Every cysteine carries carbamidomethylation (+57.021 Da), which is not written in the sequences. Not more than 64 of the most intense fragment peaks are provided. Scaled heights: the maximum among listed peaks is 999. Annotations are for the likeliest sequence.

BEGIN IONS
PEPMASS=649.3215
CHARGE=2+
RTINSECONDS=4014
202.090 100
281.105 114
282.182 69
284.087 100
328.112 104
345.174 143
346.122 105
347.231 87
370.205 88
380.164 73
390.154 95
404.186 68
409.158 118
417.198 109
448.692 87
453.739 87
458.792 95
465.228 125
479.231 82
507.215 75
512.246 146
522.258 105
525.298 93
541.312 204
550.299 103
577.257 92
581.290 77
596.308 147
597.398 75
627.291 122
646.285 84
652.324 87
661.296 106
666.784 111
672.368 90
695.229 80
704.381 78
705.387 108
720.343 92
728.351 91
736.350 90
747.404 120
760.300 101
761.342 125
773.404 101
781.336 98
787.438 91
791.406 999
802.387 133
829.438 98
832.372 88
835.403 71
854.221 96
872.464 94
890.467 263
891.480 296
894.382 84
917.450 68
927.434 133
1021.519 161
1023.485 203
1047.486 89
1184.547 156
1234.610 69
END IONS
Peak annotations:
SEE-H2O internal 328.112
SEE internal 346.122
y3 347.231
a3 380.164
b3-H2O 390.154
y6 704.381
y7-H2O 773.404
y7 791.406
y8-H2O 872.464
y8 890.467
y9 1021.519
Peptide candidates:
1) [Acetyl]-SFMVSEEVTVK [very strong]
Modifications: acetylation on the N-terminus; Elemental formula: C57H92N12O20S; Monoisotopic mass: 1296.6272 Da; Precursor mass error: +1.0 ppm; Organism: Escherichia coli; Measured neutral mass: 1296.628 Da

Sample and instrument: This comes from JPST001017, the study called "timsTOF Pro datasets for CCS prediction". The sample originates from Escherichia coli. Experimental condition: run type: fraction series; extract: tryptic digest, SCX StageTip fractionation; fraction: SCX fraction 1. The enzyme used for digestion was trypsin. The data come from timsTOF Pro.